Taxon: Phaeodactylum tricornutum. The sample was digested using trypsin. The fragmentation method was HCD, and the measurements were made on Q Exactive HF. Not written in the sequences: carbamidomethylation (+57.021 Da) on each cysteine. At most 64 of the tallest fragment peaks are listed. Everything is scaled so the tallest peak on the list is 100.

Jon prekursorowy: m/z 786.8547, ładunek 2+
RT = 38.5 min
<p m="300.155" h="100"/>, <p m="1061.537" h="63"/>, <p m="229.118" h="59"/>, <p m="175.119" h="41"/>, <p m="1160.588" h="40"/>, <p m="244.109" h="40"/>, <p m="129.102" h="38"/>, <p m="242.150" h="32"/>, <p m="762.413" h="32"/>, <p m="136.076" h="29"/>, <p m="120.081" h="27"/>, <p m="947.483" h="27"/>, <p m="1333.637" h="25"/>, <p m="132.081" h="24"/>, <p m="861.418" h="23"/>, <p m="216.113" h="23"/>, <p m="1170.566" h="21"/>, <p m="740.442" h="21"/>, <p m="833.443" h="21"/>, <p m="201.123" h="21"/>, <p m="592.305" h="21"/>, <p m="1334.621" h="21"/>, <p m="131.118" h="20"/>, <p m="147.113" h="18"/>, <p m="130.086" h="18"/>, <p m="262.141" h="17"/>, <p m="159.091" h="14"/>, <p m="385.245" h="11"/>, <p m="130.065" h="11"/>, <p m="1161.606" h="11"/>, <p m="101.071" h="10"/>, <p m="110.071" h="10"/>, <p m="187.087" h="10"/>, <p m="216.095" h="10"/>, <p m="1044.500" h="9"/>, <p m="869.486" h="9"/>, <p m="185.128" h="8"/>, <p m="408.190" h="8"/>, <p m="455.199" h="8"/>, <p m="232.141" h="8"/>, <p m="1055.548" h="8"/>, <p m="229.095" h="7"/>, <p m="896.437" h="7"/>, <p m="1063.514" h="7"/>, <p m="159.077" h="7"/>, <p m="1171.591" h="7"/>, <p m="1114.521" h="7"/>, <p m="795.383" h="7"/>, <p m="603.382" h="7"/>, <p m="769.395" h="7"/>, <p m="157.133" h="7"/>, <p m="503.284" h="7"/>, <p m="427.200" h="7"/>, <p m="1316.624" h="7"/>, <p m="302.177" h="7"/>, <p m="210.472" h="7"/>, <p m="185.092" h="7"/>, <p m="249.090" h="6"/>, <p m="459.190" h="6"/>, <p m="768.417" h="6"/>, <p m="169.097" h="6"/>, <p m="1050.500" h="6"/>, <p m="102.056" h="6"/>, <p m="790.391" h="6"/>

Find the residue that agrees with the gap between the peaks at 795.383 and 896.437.
The separation is 101.054, consistent with threonine (T) at residue mass 101.048.

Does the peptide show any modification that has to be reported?
Reportable modification: yes; oxidation on M6.

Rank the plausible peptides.
1. GWSQAM[Oxidation]TYEQIDK, probability 0.99

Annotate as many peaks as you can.
244.109 (b(2)+), 129.102 (y(1)-H2O+), 136.076 (Y immonium), 216.113 (a(2)+), 147.113 (y(1)+), 130.086 (y(1)-NH3+), 262.141 (y(2)+), 159.091 (W immonium), 101.071 (Q immonium), 896.437 (y(7)+), 1114.521 (y(9)+), 795.383 (y(6)+), 503.284 (y(4)+), 459.190 (b(4)+), 102.056 (E immonium)

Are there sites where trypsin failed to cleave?
Zero missed sites.

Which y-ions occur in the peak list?
y1, y2, y4, y6, y7 and y9.